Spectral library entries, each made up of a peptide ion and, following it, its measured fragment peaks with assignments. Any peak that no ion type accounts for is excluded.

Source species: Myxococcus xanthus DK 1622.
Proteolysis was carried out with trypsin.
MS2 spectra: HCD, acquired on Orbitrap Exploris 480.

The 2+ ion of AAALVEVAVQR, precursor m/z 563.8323
256.167 : 4 internal AAL
284.198 : 3 internal ALV
286.151 : 4 y2-NH3+
299.208 : 17 a4+
300.155 : 2 internal EVA
303.178 : 4 y2+
327.202 : 27 b4+
342.204 : 1 internal LVE
355.235 : 6 internal AALV
398.275 : 6 a5+
399.226 : 1 internal VEVA
400.733 : 2 y7++
402.246 : 12 y3+
426.272 : 7 b5+
473.283 : 24 y4+
555.319 : 5 b6+
572.352 : 33 y5+
683.380 : 4 y6-H2O+
684.372 : 2 y6-NH3+
701.395 : 100 y6+
782.448 : 2 y7-H2O+
800.463 : 93 y7+
913.546 : 21 y8+
984.581 : 12 y9+
Probability correct: 0.99

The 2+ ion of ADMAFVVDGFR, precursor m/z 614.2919
300.102 : 6 b3-H2O+
318.112 : 44 b3+
361.151 : 5 a4+
379.209 : 46 y3+
389.147 : 16 b4+
494.236 : 20 y4+
536.215 : 11 b5+
593.304 : 59 y5+
692.372 : 80 y6+
839.440 : 100 y7+
910.476 : 51 y8+
1041.521 : 14 y9+
Probability correct: 0.99

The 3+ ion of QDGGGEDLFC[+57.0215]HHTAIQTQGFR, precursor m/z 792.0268
284.088 : 3 b3-NH3+
298.097 : 2 internal C[+57.0215]H
301.114 : 3 b3+
341.109 : 6 b4-NH3+
379.206 : 2 y3+
398.133 : 8 b5-NH3+
527.174 : 4 b6-NH3+
570.796 : 3 y10-H2O++
579.808 : 5 y10++
608.318 : 6 y5+
641.223 : 2 b7-H2O+
642.196 : 6 b7-NH3+
648.338 : 6 y11++
668.756 : 3 b12-NH3++
691.992 : 2 y18+++
711.000 : 5 y19+++
711.336 : 8 y19+++ isotope
718.786 : 2 b13-H2O++
728.352 : 12 y12++
736.379 : 10 y6+
754.301 : 2 b8-H2O+
754.797 : 3 b14-NH3++
755.287 : 2 b8-NH3+
786.028 : 59 precursor-H2O+++
786.354 : 100 precursor-NH3+++
801.885 : 13 y13++
811.341 : 2 b15-NH3++
849.451 : 8 y7+
849.923 : 2 y14-NH3++
858.431 : 14 y14++
875.370 : 2 b16-NH3++
906.929 : 3 y15-H2O++
915.937 : 14 y15++
920.495 : 11 y8+
980.460 : 5 y16++
1008.974 : 9 y17++
1021.547 : 13 y9+
1037.486 : 7 y18++
1056.993 : 2 y19-H2O++
1066.001 : 21 y19++
1123.511 : 10 y20++
1158.611 : 8 y10+
1198.461 : 3 b11-H2O+
1295.646 : 2 y11+
Probability correct: 0.99